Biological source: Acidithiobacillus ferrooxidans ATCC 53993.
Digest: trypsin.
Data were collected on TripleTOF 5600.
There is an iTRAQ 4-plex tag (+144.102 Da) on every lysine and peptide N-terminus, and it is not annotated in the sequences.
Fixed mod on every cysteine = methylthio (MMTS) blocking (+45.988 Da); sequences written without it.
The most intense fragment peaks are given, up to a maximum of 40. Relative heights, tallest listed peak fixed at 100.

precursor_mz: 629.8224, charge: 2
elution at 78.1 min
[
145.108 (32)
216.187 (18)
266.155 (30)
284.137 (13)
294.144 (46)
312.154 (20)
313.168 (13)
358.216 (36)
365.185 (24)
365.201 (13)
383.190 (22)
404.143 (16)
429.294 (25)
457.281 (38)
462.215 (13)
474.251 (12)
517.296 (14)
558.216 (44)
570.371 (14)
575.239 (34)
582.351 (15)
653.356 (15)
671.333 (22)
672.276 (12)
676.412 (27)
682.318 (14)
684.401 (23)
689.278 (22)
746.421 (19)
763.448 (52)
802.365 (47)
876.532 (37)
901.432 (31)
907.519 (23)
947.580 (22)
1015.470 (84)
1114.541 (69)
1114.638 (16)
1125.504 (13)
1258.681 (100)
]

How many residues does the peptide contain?
Its length is 10 residues.

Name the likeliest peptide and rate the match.
VNVINPGPCR
Conf.: 99%

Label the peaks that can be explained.
575.239 = y(5); 689.278 = y(6); 802.365 = y(7); 901.432 = y(8); 1015.470 = y(9); 358.216 = b(2); 457.281 = b(3); 570.371 = b(4); 684.401 = b(5); 404.143 = y(3)-17; 558.216 = y(5)-17; 763.448 = b(6)-18; 429.294 = a(3); 145.108 = cleaved tag

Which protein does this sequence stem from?
Putative glucose/ribitol short chain dehydrogenase (sdrA, Q9KIW5), residues 191 to 200 (other genes whose proteins hold it: 1).

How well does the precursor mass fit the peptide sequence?
Taking 629.8295 as the calculated m/z, the error equals -11.2 ppm.

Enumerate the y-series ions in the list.
y5, y6, y7, y8 and y9.